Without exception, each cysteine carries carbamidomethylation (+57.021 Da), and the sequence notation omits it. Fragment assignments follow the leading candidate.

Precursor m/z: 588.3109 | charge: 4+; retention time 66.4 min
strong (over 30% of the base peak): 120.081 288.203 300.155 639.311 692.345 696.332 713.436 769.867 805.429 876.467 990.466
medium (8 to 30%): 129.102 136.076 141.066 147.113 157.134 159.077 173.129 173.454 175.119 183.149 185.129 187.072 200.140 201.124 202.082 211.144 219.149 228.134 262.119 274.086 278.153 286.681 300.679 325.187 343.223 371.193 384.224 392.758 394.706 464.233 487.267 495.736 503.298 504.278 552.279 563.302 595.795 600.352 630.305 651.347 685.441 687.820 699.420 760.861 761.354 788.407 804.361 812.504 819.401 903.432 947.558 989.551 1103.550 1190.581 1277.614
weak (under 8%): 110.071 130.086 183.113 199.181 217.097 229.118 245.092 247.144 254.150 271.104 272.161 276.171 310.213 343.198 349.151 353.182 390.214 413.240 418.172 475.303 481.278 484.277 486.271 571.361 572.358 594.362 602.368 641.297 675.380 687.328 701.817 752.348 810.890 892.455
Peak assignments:
175.119 → y1
288.203 → y2
504.278 → y4
651.347 → y5
788.407 → y6
394.706 → y6^2+
903.432 → y7
990.466 → y8
495.736 → y8^2+
1103.550 → y9
552.279 → y9^2+
1190.581 → y10
595.795 → y10^2+
1277.614 → y11
639.311 → y11^2+
696.332 → y12^2+
769.867 → y13^2+
819.401 → y14^2+
276.171 → b2
390.214 → b3
503.298 → b4
600.352 → b5
300.679 → b5^2+
713.436 → b6
812.504 → b7
630.305 → y11-H2O^2+
687.328 → y12-H2O^2+
687.820 → y12-NH3^2+
760.861 → y13-H2O^2+
761.354 → y13-NH3^2+
810.890 → y14-NH3^2+
486.271 → b4-NH3
475.303 → a4
572.358 → a5
685.441 → a6
173.129 → internal-SI-CO
183.113 → internal-SI-H2O
183.149 → internal-IP-CO
200.140 → internal-NI-CO
201.124 → internal-SI
202.082 → internal-NS
211.144 → internal-IP
219.149 → internal-VF-CO
228.134 → internal-NI
247.144 → internal-VF
262.119 → internal-FN
310.213 → internal-PIV
325.187 → internal-NIP
349.151 → internal-FNS
110.071 → immonium H
120.081 → immonium F
Top hit: FKNIPIVFNSSISDHFSEIR
Estimated confidence: almost certain
Could also be: none close
Mods: none
Chemical formula: C108H164N28O31
Theoretical neutral mass: 2349.2117 Da
Precursor error: +1.2 ppm
Protein's organism: Sulfurospirillum multivorans
Precursor neutral mass: 2349.214 Da

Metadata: Species listed for the study: Sulfurospirillum multivorans and Sulfurospirillum cavolei NBRC 109482. Proteolysis was carried out with trypsin. Fragmentation: HCD; instrument: Orbitrap Fusion.